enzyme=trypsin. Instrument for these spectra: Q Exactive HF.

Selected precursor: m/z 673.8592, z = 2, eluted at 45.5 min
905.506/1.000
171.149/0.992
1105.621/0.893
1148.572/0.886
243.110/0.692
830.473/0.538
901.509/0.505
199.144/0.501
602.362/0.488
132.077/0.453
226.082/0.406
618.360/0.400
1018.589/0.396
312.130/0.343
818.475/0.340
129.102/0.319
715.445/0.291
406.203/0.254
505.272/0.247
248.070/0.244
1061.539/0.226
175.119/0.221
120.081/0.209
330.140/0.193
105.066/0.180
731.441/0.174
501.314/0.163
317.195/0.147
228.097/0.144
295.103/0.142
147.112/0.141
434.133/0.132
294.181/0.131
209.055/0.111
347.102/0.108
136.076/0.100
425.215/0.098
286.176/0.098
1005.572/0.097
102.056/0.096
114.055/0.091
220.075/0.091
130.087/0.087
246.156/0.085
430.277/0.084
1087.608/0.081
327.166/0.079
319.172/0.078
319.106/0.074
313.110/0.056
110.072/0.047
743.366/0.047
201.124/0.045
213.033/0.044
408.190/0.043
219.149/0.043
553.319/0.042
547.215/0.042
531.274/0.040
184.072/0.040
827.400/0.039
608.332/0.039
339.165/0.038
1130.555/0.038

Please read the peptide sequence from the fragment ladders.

The precursor ion at m/z 673.8592 carries charge 2+, so its neutral mass is 1345.704 Da.

y ladder (C-terminus first), start = water + proton (19.018):
y1 175.119: +156.101 = R
y2 246.156: +71.037 = A
y3 317.195: +71.039 = A
y4 430.277: +113.082 = L/I
y5 501.314: +71.037 = A
y6 602.362: +101.048 = T
y7 715.445: +113.083 = L/I
y8 830.473: +115.028 = D
y9 901.509: +71.036 = A
y10 1061.539: +160.030 = C(+57.02)
y11 1148.572: +87.033 = S
The whole peptide (MH+) lies 198.14 above the last y ion, matching a gap consistent with V + V

b series, reading in from the N-terminus, initial value a proton (1.007):
b2 199.144: +198.137 = a gap consistent with V + V
b3 286.176: +87.032 = S

These steps get as far as [gap 198.137]SC(+57.02)ADLTALAAR, leaving the gaps open. Any L could be I.

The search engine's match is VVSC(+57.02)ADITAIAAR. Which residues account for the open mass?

VV accounts for the 198.137 gap (calc. 198.137).
Total: 1345.702 Da calculated, 1345.704 Da from the precursor.

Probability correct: 99%
Fragment ions: [(175.119, "y1"), (246.156, "y2"), (317.195, "y3"), (430.277, "y4"), (501.314, "y5"), (602.362, "y6"), (715.445, "y7"), (830.473, "y8"), (901.509, "y9"), (1061.539, "y10"), (531.274, "y10²⁺"), (1148.572, "y11"), (199.144, "b2"), (286.176, "b3"), (1130.555, "y11-H2O"), (171.149, "a2"), (319.106, "SC(+57.02)A internal"), (347.102, "C(+57.02)AD internal"), (434.133, "SC(+57.02)AD internal")]